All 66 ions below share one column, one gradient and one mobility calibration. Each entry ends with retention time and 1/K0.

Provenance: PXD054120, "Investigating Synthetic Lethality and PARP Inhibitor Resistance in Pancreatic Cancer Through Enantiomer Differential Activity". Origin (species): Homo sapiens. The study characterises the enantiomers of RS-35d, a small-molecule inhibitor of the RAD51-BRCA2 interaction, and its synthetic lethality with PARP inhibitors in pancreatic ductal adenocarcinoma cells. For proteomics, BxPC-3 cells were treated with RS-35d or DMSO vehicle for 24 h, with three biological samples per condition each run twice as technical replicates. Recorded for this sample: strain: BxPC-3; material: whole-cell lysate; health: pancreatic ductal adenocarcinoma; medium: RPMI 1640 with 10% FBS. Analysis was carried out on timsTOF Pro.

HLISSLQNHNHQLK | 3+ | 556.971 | 15.8 min | 0.834
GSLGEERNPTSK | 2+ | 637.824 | 12.5 min | 0.940
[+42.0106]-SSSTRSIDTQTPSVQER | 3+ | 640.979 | 13.5 min | 0.864
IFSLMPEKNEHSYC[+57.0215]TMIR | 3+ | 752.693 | 34.2 min | 1.006
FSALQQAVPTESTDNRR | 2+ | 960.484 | 25.8 min | 1.140
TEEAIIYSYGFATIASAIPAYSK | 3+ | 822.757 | 57.4 min | 1.099
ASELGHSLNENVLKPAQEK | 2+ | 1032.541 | 24.7 min | 1.206
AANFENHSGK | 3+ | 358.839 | 9.9 min | 0.680
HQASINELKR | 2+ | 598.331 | 12.9 min | 0.939
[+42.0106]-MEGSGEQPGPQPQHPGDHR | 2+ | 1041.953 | 18.3 min | 1.145
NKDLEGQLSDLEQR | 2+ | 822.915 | 29.5 min | 1.075
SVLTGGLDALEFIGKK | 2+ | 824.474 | 46.0 min | 1.151
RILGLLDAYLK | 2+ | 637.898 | 43.6 min | 0.967
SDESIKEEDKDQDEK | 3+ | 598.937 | 7.9 min | 0.830
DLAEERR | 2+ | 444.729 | 11.5 min | 0.800
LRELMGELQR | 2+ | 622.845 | 26.2 min | 0.953
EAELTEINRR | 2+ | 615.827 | 18.2 min | 0.941
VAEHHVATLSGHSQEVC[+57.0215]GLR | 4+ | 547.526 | 18.8 min | 0.894
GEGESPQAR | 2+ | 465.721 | 10.0 min | 0.790
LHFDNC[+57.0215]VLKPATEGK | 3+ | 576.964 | 25.6 min | 0.876
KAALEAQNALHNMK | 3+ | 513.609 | 18.6 min | 0.829
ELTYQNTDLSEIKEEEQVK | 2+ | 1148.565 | 32.1 min | 1.223
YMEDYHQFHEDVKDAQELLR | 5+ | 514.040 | 36.6 min | 0.861
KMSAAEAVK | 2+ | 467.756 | 9.5 min | 0.800
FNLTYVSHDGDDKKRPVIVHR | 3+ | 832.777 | 22.3 min | 1.026
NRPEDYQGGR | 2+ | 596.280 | 7.6 min | 0.878
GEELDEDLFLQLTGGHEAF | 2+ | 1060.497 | 57.2 min | 1.197
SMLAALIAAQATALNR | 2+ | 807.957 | 51.7 min | 1.151
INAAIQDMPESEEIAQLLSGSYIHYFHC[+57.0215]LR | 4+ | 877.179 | 57.3 min | 1.048
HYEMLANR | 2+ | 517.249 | 16.4 min | 0.847
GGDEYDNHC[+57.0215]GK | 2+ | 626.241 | 10.0 min | 0.893
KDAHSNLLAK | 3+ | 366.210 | 9.2 min | 0.732
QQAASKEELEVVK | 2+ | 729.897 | 18.8 min | 1.044
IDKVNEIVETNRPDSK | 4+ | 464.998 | 21.2 min | 0.813
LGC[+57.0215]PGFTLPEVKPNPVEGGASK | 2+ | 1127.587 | 37.1 min | 1.242
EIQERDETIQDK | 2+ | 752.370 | 26.9 min | 1.047
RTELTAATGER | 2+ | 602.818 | 14.0 min | 0.922
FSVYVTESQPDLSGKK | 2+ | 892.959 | 30.1 min | 1.142
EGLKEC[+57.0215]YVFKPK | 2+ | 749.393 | 22.3 min | 1.069
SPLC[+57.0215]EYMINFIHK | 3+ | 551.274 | 43.6 min | 0.822
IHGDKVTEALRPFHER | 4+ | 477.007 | 21.2 min | 0.787
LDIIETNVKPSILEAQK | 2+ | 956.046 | 37.9 min | 1.193
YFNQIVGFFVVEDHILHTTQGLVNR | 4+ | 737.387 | 58.1 min | 0.940
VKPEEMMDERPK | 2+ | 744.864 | 18.8 min | 1.037
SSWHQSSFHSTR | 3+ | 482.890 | 12.9 min | 0.800
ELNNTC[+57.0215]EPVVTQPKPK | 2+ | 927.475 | 20.3 min | 1.124
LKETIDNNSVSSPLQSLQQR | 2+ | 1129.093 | 32.5 min | 1.223
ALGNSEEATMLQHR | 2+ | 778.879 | 23.1 min | 1.075
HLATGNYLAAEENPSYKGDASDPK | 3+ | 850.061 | 24.5 min | 1.054
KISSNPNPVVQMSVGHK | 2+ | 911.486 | 21.7 min | 1.119
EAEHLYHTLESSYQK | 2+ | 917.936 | 23.5 min | 1.163
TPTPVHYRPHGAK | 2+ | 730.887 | 11.6 min | 0.998
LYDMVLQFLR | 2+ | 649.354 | 54.6 min | 0.951
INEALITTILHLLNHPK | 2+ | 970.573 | 55.1 min | 1.295
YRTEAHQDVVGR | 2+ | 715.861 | 12.7 min | 0.976
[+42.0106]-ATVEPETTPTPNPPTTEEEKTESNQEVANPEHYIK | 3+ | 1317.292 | 33.8 min | 1.136
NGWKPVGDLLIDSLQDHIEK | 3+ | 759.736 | 45.7 min | 1.045
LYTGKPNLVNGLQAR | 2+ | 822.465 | 27.7 min | 1.074
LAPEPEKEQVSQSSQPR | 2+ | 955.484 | 17.2 min | 1.133
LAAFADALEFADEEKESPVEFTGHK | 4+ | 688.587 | 44.6 min | 0.942
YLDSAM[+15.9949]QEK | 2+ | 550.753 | 24.4 min | 0.838
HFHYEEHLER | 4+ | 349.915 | 15.3 min | 0.700
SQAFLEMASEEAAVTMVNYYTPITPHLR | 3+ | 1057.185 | 56.9 min | 1.209
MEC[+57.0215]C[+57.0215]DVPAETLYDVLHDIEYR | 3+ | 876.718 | 56.8 min | 1.094
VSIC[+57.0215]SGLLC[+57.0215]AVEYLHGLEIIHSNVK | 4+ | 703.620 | 56.2 min | 0.944
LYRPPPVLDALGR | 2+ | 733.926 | 36.2 min | 1.023